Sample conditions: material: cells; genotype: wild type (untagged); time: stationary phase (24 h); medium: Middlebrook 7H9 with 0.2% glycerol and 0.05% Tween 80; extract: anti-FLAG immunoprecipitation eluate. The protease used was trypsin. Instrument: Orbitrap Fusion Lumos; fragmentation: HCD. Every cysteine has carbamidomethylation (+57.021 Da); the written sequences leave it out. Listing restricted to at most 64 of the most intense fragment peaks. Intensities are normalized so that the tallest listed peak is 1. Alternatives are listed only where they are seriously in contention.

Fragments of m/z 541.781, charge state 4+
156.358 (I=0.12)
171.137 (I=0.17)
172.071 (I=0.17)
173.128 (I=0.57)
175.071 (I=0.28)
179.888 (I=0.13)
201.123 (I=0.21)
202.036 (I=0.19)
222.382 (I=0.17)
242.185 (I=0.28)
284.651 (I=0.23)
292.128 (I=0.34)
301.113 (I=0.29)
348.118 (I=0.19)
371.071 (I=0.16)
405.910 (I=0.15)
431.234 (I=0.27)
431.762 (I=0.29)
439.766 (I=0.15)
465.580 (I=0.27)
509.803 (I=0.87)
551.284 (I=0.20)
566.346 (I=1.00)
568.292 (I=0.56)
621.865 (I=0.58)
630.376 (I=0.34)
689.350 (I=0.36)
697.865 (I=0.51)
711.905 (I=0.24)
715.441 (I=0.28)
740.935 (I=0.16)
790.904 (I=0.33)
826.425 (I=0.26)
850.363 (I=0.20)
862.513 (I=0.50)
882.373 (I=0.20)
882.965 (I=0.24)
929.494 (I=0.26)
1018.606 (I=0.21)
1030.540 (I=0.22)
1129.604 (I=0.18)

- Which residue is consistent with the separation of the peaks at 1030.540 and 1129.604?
  The step is 99.064; valine (V) has residue mass 99.068 and matches it.

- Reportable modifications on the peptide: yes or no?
  No modification to report.

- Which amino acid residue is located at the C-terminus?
  Arginine [R].

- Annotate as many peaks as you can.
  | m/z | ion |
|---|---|
| 284.651 | y4++ |
| 301.113 | GNE internal |
| 431.234 | y3 |
| 465.580 | y11+++ |
| 551.284 | y13+++ |
| 568.292 | y4 |
| 689.350 | y11-NH3++ |
| 697.865 | y11++ |
| 790.904 | y12++ |
| 826.425 | y13++ |
| 882.965 | y14++ |
| 929.494 | y7 |
| 1030.540 | y8 |
| 1129.604 | y9 |

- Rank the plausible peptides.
  VGNELAWHQVTTFLHQQR - 99%

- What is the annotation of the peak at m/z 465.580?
  The peak at m/z 465.580 comes from y11+++, that is, the last 11 residues (HQVTTFLHQQR), charge 3+.